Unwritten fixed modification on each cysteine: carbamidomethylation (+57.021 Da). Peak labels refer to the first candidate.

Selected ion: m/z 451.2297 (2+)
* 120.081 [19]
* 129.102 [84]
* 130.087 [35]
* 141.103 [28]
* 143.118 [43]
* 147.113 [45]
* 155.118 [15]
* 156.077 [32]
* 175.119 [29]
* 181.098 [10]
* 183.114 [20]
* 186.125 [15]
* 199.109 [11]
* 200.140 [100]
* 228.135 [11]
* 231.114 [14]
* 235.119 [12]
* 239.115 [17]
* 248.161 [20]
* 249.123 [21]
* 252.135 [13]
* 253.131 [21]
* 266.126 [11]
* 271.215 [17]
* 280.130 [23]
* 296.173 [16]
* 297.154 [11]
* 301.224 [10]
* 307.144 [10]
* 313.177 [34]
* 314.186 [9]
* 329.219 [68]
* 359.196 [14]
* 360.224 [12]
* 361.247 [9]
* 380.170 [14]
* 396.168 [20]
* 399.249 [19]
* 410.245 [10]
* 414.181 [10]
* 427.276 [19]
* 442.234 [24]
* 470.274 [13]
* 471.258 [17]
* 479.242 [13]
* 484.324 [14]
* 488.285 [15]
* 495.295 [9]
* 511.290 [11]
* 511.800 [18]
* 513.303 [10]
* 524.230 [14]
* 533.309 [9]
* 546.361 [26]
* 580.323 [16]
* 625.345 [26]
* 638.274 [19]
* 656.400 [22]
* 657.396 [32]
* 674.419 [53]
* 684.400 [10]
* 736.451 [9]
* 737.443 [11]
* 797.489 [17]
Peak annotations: 120.081 imm F | 129.102 y1-H2O | 130.087 y1-NH3 | 147.113 y1 | 249.123 a2 | 313.177 y5^2 | 360.224 y3 | 380.170 HQN internal | 396.168 b3-H2O | 414.181 b3 | 442.234 p-H2O^2 | 470.274 y4-H2O | 471.258 y4-NH3 | 479.242 HQNV internal | 488.285 y4 | 524.230 b4-H2O | 625.345 y5 | 638.274 b5-H2O
Candidate: EFHQNVK
Chance of being right: 95%
Not ruled out: none close
PTMs: none
Chemical formula: C40H60N12O12
Error: -0.6 ppm
Explained intensity: 32%
Bonds covered: 4 of 6
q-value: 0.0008
Source protein: Cysteine and histidine-rich domain-containing protein 1 (Chordc1, Q9D1P4)
Protein positions: 275-281
Organism: Mus musculus
Observed mass: 900.445 Da
Order taken from the database: E1-F2, N5-V6

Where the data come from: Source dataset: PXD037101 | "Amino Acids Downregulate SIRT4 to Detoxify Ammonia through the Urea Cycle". Sample: Mus musculus. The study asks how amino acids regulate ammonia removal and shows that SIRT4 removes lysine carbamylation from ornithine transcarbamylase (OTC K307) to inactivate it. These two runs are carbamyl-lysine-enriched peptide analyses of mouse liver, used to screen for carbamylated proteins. Experimental condition: material: liver; extract: carbamyl-lysine peptide immunoenrichment. The proteins underwent trypsin digestion. Acquired on Orbitrap Fusion Lumos with HCD.